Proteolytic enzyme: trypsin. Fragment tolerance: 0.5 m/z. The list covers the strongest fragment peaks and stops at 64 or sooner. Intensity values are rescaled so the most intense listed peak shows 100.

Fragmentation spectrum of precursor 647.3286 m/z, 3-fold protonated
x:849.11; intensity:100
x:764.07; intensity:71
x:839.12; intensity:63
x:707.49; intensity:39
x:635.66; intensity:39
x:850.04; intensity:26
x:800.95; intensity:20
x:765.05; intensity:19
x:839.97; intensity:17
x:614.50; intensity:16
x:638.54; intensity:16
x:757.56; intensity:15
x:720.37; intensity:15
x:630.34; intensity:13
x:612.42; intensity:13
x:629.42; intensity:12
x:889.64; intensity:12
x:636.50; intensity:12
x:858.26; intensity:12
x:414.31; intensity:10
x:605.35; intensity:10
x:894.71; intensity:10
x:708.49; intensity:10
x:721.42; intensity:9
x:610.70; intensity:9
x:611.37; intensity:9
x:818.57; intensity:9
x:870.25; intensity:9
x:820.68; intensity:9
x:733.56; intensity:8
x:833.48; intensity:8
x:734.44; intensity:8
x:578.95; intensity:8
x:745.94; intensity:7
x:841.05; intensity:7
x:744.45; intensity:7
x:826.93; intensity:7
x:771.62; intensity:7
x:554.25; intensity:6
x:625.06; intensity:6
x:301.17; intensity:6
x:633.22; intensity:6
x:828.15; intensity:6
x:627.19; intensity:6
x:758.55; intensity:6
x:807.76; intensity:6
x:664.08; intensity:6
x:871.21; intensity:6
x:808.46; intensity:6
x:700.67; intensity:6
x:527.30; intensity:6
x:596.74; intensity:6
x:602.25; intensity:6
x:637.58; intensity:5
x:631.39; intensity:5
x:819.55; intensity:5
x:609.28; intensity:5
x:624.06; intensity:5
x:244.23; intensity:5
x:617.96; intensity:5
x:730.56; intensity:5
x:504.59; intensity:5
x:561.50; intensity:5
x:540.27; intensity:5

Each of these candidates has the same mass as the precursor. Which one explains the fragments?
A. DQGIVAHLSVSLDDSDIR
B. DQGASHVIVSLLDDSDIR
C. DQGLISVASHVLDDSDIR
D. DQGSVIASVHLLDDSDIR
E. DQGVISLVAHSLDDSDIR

C, which is DQGLISVASHVLDDSDIR.

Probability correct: 99%
Matched peaks: {"y5": 605.35, "y6": 720.37, "y7": 833.48, "y10²⁺": 578.95, "y12²⁺": 664.08, "y13²⁺": 707.49, "y14²⁺": 764.07, "y15²⁺": 820.68, "y16²⁺": 849.11, "b2": 244.23, "b3": 301.17, "b4": 414.31, "b5": 527.30, "b16²⁺": 826.93, "y11²⁺ or b6": 614.50}